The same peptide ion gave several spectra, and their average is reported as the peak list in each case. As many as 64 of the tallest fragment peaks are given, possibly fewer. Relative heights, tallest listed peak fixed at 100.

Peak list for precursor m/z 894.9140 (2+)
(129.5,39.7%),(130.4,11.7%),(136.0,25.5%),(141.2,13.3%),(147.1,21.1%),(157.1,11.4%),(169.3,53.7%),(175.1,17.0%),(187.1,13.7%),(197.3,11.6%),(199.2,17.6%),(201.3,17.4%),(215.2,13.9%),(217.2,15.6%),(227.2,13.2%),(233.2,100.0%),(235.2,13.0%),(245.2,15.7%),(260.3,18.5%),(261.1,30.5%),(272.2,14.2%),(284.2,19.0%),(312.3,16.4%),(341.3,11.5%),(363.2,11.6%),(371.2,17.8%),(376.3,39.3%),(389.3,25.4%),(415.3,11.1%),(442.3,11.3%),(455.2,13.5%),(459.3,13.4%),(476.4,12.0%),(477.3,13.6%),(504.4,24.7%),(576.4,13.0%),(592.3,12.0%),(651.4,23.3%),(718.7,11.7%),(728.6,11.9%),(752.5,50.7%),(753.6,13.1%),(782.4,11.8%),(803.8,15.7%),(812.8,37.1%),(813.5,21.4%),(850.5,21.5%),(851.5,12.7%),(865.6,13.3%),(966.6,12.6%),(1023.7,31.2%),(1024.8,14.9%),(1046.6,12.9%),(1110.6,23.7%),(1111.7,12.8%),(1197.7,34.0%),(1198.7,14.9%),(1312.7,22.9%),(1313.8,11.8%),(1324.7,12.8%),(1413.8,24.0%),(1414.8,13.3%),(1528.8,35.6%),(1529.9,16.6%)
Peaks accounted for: y1 +K 147.1; y2 +L 260.3; y3 +E 389.3; y4 +D 504.4; y5 +F 651.4; y6 +T 752.5; y7 +I 865.6; y8 +T 966.6; y9 +G 1023.7; y10 +S 1110.6; y11 +S 1197.7; y12 +D 1312.7; y13 +T 1413.8; y14 +D 1528.8; b2 +M[Oxidation]I 261.1; b3 +D 376.3; b4 +T 477.3; b5 +D 592.3; y3-H2O 371.2; b4-H2O 459.3; a2 233.2; y6 13C 753.6; y9 13C 1024.8; y10 13C 1111.7; y11 13C 1198.7; y12 13C 1313.8; y13 13C 1414.8; y14 13C 1529.9
Proposed sequence: M[Oxidation]IDTDSSGTITFDELK
Estimated confidence: 0.99
Elemental formula: C75H121N17O31S
Matched intensity: 53%
Cleavages seen: 14 of 15

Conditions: The origin of the sample is Zea mays. The fragmentation method was HCD. Fragments were measured at unit resolution, so match them within 0.5 m/z.